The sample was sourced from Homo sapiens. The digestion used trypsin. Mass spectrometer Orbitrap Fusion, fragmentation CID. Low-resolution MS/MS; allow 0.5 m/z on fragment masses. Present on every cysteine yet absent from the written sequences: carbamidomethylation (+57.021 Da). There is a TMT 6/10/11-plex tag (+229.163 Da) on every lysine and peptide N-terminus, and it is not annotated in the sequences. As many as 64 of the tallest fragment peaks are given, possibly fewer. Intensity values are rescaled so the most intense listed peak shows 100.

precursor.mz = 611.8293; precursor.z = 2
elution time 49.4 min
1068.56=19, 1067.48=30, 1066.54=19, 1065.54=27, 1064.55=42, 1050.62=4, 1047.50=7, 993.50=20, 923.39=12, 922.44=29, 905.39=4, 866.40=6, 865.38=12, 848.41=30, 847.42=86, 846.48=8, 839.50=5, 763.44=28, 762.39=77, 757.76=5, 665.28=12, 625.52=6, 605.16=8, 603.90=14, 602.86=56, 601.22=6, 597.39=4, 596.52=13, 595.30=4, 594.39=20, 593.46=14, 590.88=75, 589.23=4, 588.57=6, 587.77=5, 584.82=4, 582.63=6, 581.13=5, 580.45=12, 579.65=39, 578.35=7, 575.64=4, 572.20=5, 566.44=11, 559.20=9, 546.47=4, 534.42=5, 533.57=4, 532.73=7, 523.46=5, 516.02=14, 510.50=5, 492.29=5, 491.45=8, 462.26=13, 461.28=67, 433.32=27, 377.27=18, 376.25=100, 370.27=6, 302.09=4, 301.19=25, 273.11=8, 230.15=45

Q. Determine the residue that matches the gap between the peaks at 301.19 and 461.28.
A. The gap equals 160.09 and corresponds to cysteine (C) with carbamidomethylation, which has a residue mass of 160.03.

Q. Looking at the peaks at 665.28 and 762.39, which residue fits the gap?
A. Spacing 97.11 -> proline (P), residue mass 97.05.

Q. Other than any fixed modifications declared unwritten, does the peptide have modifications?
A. Nope.

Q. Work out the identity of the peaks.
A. 273.11 is a1 | 301.19 is b1 | 376.25 is y1 | 377.27 is y1 13C | 433.32 is a2 | 461.28 is b2 | 462.26 is b2 13C | 578.35 is y3 | 602.86 is prec-H2O²⁺ | 665.28 is y4 | 762.39 is y5 | 763.44 is y5 13C | 847.42 is b6 | 848.41 is b6 13C | 905.39 is y6-NH3 | 922.44 is y6 | 923.39 is y6 13C

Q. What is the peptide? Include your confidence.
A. ACPSSDK - very high, 99%

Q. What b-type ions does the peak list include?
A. b1, b2 and b6.

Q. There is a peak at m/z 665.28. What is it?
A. m/z 665.28 is identified as y4, representing the last 4 residues (SSDK), charge 1+.